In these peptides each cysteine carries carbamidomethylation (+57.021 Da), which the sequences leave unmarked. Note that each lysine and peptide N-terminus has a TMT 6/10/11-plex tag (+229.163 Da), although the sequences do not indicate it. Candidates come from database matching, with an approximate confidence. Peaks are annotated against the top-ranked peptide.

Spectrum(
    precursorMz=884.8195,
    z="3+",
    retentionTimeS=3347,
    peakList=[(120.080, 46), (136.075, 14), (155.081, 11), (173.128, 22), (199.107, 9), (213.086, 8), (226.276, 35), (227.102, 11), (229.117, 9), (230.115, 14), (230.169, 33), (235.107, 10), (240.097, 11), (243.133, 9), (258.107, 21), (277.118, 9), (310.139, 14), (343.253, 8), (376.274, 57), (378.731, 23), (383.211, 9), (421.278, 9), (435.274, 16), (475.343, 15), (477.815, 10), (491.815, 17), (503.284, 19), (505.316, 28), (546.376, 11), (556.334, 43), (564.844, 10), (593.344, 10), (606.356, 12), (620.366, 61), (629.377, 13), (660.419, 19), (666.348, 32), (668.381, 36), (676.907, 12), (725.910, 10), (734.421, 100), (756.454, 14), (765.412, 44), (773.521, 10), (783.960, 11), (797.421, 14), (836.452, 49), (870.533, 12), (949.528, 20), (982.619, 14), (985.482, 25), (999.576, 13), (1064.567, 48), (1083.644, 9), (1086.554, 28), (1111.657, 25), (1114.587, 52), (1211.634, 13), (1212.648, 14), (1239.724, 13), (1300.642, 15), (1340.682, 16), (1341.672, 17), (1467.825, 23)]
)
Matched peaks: imm Y 136.075, LD internal 229.117, tag ion 230.169, QE-H2O internal 240.097, EI internal 243.133, QE internal 258.107, y1 376.274, b4++ 378.731, b5++ 435.274, b6++ 491.815, y2 505.316, b7++ 556.334, b8++ 620.366, y3 668.381, b9++ 676.907, b10-NH3++ 725.910, b10++ 734.421, b4 756.454, b11++ 783.960, y4 797.421, b6 982.619, y7 1086.554, b7 1111.657, b8 1239.724, y9 1300.642, b10 1467.825
Call: RIQEIIEQLDVTTSEYEK
Estimated probability: 98%
Runners-up: nothing close
Modified residues: only the fixed ones
Formula: C111[13C]8H196N26[15N]2O39
Theoretical neutral mass: 2651.4424 Da
Precursor mass error: -2.1 ppm
Matched intensity: 48%
Backbone bonds with an ion: 12 of 17
Source protein: 60 kDa heat shock protein, mitochondrial (HSPD1, P10809)
Location: 370-387
Taxon: Homo sapiens
Neutral mass: 2651.437 Da

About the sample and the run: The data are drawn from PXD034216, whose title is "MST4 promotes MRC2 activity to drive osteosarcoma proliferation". The biological source of the sample is Homo sapiens. Recorded for this sample: strain: SaOS-2; material: osteosarcoma cells; tmt mix: MST4 overexpression and empty vector control, three replicates each. Digested with trypsin. Acquired on Orbitrap Fusion with HCD.